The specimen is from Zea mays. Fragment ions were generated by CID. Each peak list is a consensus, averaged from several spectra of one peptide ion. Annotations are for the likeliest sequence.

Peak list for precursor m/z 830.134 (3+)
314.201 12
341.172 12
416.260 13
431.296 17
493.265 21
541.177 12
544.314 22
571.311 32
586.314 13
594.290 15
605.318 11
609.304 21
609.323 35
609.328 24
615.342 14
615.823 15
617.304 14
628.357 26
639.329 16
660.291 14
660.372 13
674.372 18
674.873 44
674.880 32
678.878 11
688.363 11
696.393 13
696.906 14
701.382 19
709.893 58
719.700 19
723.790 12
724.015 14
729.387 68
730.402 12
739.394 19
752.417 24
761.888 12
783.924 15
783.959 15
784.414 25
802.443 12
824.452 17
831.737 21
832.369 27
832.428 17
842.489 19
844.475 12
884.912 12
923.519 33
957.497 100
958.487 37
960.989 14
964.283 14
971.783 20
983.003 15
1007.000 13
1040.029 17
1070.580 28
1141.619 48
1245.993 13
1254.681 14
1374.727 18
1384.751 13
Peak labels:
| m/z | ion |
|---|---|
| 416.260 | y4 |
| 544.314 | y5 +Q |
| 615.342 | y6 +A |
| 729.387 | y7 +N |
| 842.489 | y8 +L |
| 957.497 | y9 +D |
| 1070.580 | y10 +I |
| 1141.619 | y11 +A |
| 571.311 | y11^2 |
| 1254.681 | y12 +L |
| 783.924 | y15^2 +PSQ |
| 674.372 | b13^2 |
| 709.893 | b14^2 +A |
| 609.328 | b12-NH3^2 |
| 701.382 | b14-NH3^2 |
| 824.452 | parent-NH3^3 |
| 730.402 | y7 iso1 |
| 784.414 | y15^2 iso1 |
| 958.487 | y9 iso1 |
Interpretation: AVLKIGPNEPSQLAIDLNAQGLAR, highly likely, 90%
Elemental formula: C109H186N32O34 | Share of listed intensity explained: 43% | Bond coverage: 10 of 23 | Protein match: Fructose-bisphosphate aldolase, cytoplasmic isozyme (P08440) | Taxon: Zea mays | Order taken from the database: A1-E9, P10-Q12, G21-R24